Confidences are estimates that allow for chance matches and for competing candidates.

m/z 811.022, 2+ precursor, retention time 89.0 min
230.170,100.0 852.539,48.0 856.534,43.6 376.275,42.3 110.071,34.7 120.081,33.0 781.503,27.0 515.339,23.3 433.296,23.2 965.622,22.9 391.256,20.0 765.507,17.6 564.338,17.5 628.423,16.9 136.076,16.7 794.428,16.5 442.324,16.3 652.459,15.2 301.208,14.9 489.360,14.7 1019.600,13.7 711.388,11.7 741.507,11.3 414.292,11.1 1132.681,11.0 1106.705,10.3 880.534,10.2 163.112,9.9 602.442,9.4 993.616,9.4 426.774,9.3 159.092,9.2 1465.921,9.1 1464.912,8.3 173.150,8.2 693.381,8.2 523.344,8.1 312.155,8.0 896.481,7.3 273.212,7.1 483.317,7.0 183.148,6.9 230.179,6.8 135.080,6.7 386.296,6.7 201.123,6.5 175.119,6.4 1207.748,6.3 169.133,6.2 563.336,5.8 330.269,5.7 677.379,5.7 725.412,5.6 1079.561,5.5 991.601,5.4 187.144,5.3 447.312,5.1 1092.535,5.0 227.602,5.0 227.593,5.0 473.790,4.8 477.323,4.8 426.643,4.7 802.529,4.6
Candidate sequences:
1. (+229.16)-ALTLLDYLIK(+229.16) | 0.50
2. (+229.16)-ALTLLDYLLK(+229.16) | 0.50
The sequence fits with Ile and with Leu.
Precursor neutral mass: 1620.029 Da
Labelled peaks under the best match:
ion	m/z
y1	376.275
y2	489.360
y3	602.442
y4	765.507
y5	880.534
y6	993.616
y7	1106.705
y8	1207.748
b1	301.208
b2	414.292
b3	515.339
b4	628.423
b5	741.507
b6	856.534
b7	1019.600
b8	1132.681
a1	273.212
a2	386.296
a7	991.601
imm(Y)	136.076
tag ion	230.170
Another precursor seems to contribute: (+229.16)-VLPLEALVTDAGEVTEMGK(+229.16) [z=3] - y2 433.296, b2 442.324, y3 564.338, b4 652.459, y4 693.381, b5 781.503, y5 794.428, b6 852.539, b7 965.622, y8 1079.561

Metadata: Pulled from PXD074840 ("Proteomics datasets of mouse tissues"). Sample species: Mus musculus. The sample: strain: C57BL/6N; sex: male and female mixed in TMT set. Protease used: trypsin. Peptides were fragmented with HCD and the spectra were recorded on Orbitrap Exploris 240.